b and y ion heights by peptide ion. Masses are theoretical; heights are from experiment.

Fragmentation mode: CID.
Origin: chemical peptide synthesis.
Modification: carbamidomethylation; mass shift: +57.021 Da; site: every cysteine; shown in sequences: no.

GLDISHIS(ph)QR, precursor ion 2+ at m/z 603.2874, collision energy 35
<peaks>
    175.119|1200 (y(1))
    286.140|5097 (b(3))
    303.178|7597 (y(2))
    312.161|1500 (b(6)^2)
    360.663|1300 (y(5)^2)
    368.703|800 (b(7)^2)
    399.224|1999 (b(4))
    404.179|1100 (y(6)^2)
    452.202|1300 (b(8)^2)
    460.721|5200 (y(7)^2)
    470.176|7699 (y(3))
    486.256|4799 (b(5))
    516.232|1500 (b(9)^2)
    518.235|6498 (y(8)^2)
    574.777|9198 (y(9)^2)
    583.260|4899 (y(4))
    623.315|5297 (b(6))
    720.319|4299 (y(5))
    736.399|7900 (b(7))
    807.351|9999 (y(6))
    903.397|1000 (b(8))
    920.435|1400 (y(7))
    1031.456|2199 (b(9))
    1035.462|400 (y(8))
</peaks>

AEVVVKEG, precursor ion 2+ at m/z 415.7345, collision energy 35
<peaks>
    201.087|6000 (b(2))
    205.082|1000 (y(2))
    300.155|3300 (b(3))
    313.697|100 (b(6)^2)
    315.695|1400 (y(6)^2)
    333.177|1500 (y(3))
    378.219|1300 (b(7)^2)
    380.216|300 (y(7)^2)
    399.224|2300 (b(4))
    432.245|3601 (y(4))
    498.292|2300 (b(5))
    531.314|6699 (y(5))
    626.387|1800 (b(6))
    630.382|9999 (y(6))
    755.430|500 (b(7))
</peaks>

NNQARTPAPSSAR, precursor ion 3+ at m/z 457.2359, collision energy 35
<peaks>
    175.119|208 (y(1))
    229.093|1459 (b(2))
    246.156|208 (y(2))
    259.140|8124 (y(5)^2)
    292.649|417 (b(5)^2)
    333.188|417 (y(3))
    343.172|2917 (b(6)^2)
    357.152|1666 (b(3))
    391.699|417 (b(7)^2)
    393.709|625 (y(8)^2)
    420.220|1459 (y(4))
    427.217|6039 (b(8)^2)
    428.189|1459 (b(4))
    471.759|2084 (y(9)^2)
    475.744|208 (b(9)^2)
    507.278|7289 (y(10)^2)
    517.273|9164 (y(5))
    519.260|417 (b(10)^2)
    562.776|1459 (b(11)^2)
    571.307|9999 (y(11)^2)
    584.290|1042 (b(5))
    588.310|1042 (y(6))
    628.329|417 (y(12)^2)
    685.338|1666 (b(6))
    853.427|1875 (b(8))
</peaks>